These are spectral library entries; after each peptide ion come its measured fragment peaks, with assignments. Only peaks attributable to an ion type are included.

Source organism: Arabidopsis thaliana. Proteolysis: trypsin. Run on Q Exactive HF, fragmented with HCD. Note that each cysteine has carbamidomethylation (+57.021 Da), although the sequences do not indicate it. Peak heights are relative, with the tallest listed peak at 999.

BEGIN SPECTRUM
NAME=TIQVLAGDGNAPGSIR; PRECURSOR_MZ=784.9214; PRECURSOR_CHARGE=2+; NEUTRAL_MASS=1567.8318
#ProductMz  int  label
175.119  168  y1
185.165  322  internal VL-CO
187.145  629  a2
200.140  299  internal QV-CO
213.159  117  internal VL
215.140  379  b2
228.133  156  internal QV
242.150  102  internal IQ
325.188  97  b3-H2O
341.221  91  internal IQV
343.197  902  b3
424.257  106  b4-H2O
442.265  354  b4
512.284  352  y5-NH3
529.310  760  y5
771.408  999  y8
886.435  138  y9
943.456  972  y10
1014.494  902  y11
1127.579  706  y12
1226.642  415  y13
END SPECTRUM
Confidence in the match: 99%

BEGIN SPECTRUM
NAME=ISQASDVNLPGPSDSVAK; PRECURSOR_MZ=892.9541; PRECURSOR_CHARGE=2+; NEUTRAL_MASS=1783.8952
#ProductMz  int  label
129.102  27  y1-H2O
130.086  23  y1-NH3
147.112  15  y1
155.081  26  internal PG
173.129  18  a2
187.108  16  internal SV
198.087  16  internal SQ-H2O
201.123  16  b2
216.098  88  internal SQ
218.151  22  y2
287.136  76  internal SQA
300.119  17  internal PSD
311.172  90  b3-H2O
329.182  26  b3
339.168  30  internal PGPS
400.218  26  b4
404.251  108  y4
442.229  19  internal DVNL
454.195  182  internal PGPSD
541.224  34  internal PGPSDS
584.269  29  b6-H2O
683.333  30  b7-H2O
701.351  18  b7
703.364  103  y7
760.383  103  y8
815.394  20  b8
839.428  129  y9-H2O
857.437  999  y9
970.526  85  y10
1084.565  96  y11
1183.617  61  y12
1298.672  59  y13
1385.688  51  y14
1456.706  51  y15
END SPECTRUM
Confidence in the match: 99%

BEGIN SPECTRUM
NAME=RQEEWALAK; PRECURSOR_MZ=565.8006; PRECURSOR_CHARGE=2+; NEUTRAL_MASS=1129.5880
#ProductMz  int  label
129.102  575  y1-H2O
130.086  401  y1-NH3
147.113  467  y1
157.134  28  internal AL-CO
159.092  96  imm(W)
185.127  21  internal AL
200.140  93  y2-H2O
201.123  38  y2-NH3
218.150  480  y2
331.235  86  y3
365.166  67  b5²⁺
400.688  76  b6²⁺
402.271  19  y4
414.211  29  b3
515.260  25  a4
526.227  26  b4-NH3
543.253  292  b4
701.337  58  a5
729.331  266  b5
772.374  367  a6
783.342  117  b6-NH3
800.368  999  b6
885.457  465  a7
913.455  407  b7
956.494  189  a8
984.489  155  b8
END SPECTRUM
Confidence in the match: 99%

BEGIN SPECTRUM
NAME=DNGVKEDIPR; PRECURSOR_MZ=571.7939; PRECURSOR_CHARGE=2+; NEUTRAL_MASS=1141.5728
#ProductMz  int  label
175.119  525  y1
230.078  502  b2
255.145  150  y2-NH3
272.172  339  y2
287.099  686  b3
373.172  102  internal KED
385.255  701  y3
457.258  117  y8²⁺
500.282  263  y4
514.285  97  y9²⁺
514.783  120  y9²⁺ isotope
629.323  691  y5
757.418  999  y6
913.508  134  y8
END SPECTRUM
Confidence in the match: 99%